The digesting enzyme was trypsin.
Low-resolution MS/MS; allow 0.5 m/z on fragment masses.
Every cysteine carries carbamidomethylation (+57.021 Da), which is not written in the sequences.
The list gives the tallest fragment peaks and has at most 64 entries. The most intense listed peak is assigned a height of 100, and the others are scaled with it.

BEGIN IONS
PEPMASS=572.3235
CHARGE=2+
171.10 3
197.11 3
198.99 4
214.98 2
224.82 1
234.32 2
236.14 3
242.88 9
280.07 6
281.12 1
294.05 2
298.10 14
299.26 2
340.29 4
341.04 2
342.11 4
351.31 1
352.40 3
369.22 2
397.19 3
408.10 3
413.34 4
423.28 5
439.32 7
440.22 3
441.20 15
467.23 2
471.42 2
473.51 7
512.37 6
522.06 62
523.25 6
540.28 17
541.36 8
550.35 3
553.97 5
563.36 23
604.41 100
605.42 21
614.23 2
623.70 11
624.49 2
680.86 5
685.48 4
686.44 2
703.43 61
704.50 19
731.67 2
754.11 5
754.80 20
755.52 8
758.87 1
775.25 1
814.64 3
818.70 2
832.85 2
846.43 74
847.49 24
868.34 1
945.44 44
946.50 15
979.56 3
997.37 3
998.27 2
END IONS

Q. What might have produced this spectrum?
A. TPVE[+14.0157]VPVGGFK
P(correct): 90%

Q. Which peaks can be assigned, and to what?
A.
171.10,a2
198.99,b2
280.07,b3-H2O
298.10,b3
408.10,y4
413.34,a4
423.28,b4-H2O
441.20,b4
512.37,a5
522.06,y10²⁺
540.28,b5
541.36,b5+i
563.36,p-H2O²⁺
604.41,y6
605.42,y6+i
703.43,y7
704.50,y7+i
846.43,y8
847.49,y8+i
945.44,y9
946.50,y9+i
979.56,b10-H2O
997.37,b10
998.27,b10+i

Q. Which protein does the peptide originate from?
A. Plectin (PLEC, Q15149), residues 3374 to 3384.

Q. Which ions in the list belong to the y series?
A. y4, y6, y7, y8, y9 and y10.

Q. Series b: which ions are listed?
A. b2, b3, b4, b5 and b10.

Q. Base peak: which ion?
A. The ion y6 accounts for m/z 604.41: the last 6 residues (PVGGFK), charge 1+.